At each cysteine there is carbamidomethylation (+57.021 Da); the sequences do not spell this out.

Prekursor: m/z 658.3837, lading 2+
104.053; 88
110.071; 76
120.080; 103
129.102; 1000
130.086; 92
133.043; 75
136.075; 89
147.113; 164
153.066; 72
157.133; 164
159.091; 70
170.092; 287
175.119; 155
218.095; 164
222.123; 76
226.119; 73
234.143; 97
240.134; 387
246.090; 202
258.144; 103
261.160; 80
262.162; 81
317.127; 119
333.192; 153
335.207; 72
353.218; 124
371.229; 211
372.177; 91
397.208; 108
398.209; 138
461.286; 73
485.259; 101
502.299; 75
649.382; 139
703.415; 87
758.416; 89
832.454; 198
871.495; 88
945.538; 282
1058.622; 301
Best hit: EKLLEELKWK (confidence 99%)
Matched intensity: 58%
Bonds covered: 7 of 9
Residues the ladder does not order: E1-K2, E6-L7
Peak annotations:
129.102 → y1-H2O
130.086 → y1-NH3
147.113 → y1
159.091 → imm(W)
240.134 → b2-H2O
258.144 → b2
333.192 → y2
353.218 → b3-H2O
371.229 → b3
372.177 → internal LEE
461.286 → y3
485.259 → internal LLEE
649.382 → p-H2O²⁺
703.415 → y5
832.454 → y6
945.538 → y7
1058.622 → y8

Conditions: Proteolysis was carried out with trypsin. What were the spectra measured on? Orbitrap Exploris 480.